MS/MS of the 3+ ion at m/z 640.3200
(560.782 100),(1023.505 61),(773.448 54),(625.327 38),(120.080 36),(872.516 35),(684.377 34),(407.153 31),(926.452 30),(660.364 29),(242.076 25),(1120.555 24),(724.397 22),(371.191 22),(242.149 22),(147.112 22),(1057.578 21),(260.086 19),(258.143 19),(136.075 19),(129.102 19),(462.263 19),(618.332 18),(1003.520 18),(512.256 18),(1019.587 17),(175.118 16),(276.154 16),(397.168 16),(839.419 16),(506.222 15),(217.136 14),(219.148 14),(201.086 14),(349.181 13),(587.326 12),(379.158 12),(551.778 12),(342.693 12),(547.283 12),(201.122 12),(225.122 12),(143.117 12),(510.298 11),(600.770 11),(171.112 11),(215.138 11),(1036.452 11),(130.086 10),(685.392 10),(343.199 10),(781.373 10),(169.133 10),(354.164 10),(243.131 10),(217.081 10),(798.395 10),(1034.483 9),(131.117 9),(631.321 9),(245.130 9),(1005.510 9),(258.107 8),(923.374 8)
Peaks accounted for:
mz,ion
175.118,y1
349.181,y3
462.263,y4
625.327,y5
724.397,y6
839.419,y7
926.452,y8
1023.505,y9
512.256,y9(2+)
1120.555,y10
560.782,y10(2+)
242.149,b2
371.191,b3
798.395,b7
551.778,y10-H2O(2+)
225.122,b2-NH3
354.164,b3-NH3
781.373,b7-NH3
343.199,a3
201.086,int(EA)
201.122,int(LS)
215.138,int(EL-CO)
243.131,int(EL)
258.107,int(QE)
397.168,int(PPSD)
136.075,Y immonium
Assignment: LQELEANPPSDVYLSSR as its M+1 isotope, strong, 90%
Mods: none | Chemical formula: C83H132N22O30 | Backbone bonds with an ion: 11 of 16 | Taxon: Homo sapiens

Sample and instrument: Derived from Homo sapiens. The sample: run type: fraction series; strain: HEK293; material: cells; dose: 1 mg peptide; fraction: 01. Protease for the digest: trypsin. Precursors were fragmented using HCD.